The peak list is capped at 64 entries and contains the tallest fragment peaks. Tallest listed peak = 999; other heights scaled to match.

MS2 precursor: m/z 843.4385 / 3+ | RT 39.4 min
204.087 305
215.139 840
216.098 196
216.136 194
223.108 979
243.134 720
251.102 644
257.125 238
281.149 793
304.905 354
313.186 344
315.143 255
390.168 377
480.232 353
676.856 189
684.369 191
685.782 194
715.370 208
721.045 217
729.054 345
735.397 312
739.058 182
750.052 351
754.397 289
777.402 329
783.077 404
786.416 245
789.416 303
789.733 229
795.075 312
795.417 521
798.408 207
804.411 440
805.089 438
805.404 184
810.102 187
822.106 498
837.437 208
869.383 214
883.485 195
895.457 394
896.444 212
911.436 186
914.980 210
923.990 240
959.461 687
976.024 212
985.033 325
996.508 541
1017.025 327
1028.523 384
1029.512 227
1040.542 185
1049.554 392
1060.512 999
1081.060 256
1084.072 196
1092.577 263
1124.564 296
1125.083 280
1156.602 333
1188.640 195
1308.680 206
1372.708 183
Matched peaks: 281.15 (y2) | 1028.52 (y8) | 1156.60 (y9) | 985.03 (y16 2+) | 243.13 (b2) | 390.17 (b3) | 959.46 (b8) | 480.23 (b8 2+) | 1060.51 (b9) | 1372.71 (b12) | 786.42 (b14 2+) | 923.99 (b16 2+) | 1017.03 (b17 2+) | 1081.06 (b18 2+) | 1124.56 (b19 2+) | 976.02 (y16-H2O 2+) | 895.46 (b8-CH4SO) | 996.51 (b9-CH4SO) | 777.40 (b14-H2O 2+) | 914.98 (b16-H2O 2+) | 215.14 (a2) | 822.11 (parent-CH4SO 3+) | 837.44 (parent-H2O 3+) | 313.19 (internal PSK)
Likeliest peptide: LEM[+15.9949]IGRNETPSKKAKFWQSYV, 99%
Mods: oxidation on M3; Calculated monoisotopic mass: 2527.2893 Da; Precursor error: +1.7 ppm; Intensity explained: 46%; Bond coverage: 12 of 20; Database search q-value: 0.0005; Source protein: Myofilin (HERILL_LOCUS15006, A0A7R8V4S6); Species: Hermetia illucens

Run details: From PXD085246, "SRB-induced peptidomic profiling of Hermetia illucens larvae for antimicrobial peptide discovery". The sample was prepared from Hermetia illucens. Recorded for this sample: material: whole larvae; time: fifth-instar larvae, 24 h after challenge; treatment: untreated control; extract: 8 M urea lysate, ultrafiltration filtrate (peptides). Data were acquired on peptides that had not been treated with a protease. Spectra were recorded on Q Exactive HF-X using HCD fragmentation.